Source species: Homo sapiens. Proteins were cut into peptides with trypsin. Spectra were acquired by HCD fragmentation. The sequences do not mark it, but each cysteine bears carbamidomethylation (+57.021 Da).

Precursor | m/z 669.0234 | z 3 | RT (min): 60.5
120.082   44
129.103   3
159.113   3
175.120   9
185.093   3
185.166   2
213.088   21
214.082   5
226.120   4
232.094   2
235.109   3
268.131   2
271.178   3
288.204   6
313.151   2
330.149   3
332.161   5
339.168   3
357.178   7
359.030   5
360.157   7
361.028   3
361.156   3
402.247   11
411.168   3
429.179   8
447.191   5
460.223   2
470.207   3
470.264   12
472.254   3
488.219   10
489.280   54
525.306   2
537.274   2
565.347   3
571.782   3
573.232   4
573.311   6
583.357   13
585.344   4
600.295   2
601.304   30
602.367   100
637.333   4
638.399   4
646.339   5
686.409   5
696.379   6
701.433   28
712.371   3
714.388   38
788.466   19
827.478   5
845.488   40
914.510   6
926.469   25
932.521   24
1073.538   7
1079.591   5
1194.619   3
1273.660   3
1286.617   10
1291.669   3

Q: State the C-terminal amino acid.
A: R, that is, arginine.

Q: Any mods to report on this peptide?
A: None to report.

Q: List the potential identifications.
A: MPTSAILPDFSGSVISNIR (99%)

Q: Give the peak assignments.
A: F immonium (120.08); y1+ (175.12); internal PD-CO (185.09); internal PD (213.09); internal SGS-H2O (214.08); internal SGS (232.09); internal FS (235.11); y2-NH3+ (271.18); y2+ (288.20); b3+ (330.15); internal PTSA (357.18); internal PDF (360.16); y3+ (402.25); internal PDFS (447.19); a5+ (460.22); b5-H2O+ (470.21); internal PTSAI (470.26); y4-NH3+ (472.25); b5+ (488.22); y4+ (489.28); a6+ (573.31); y5-NH3+ (585.34); b6+ (601.30); y5+ (602.37); y12-H2O++ (637.33); y12++ (646.34); b7-H2O+ (696.38); y6+ (701.43); b7+ (714.39); y7+ (788.47); y8-H2O+ (827.48); y8+ (845.49); y9-H2O+ (914.51); b9+ (926.47); y9+ (932.52); b10+ (1073.54); y10+ (1079.59); y11+ (1194.62); y12-H2O+ (1273.66); b13-H2O+ (1286.62); y12+ (1291.67)

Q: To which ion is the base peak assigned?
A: The annotation at m/z 602.367 is y5+, which stands for the last 5 residues (ISNIR), charge 1+.

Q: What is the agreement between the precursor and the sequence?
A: The theoretical value, m/z 669.0189, yields a relative error of +6.7 ppm.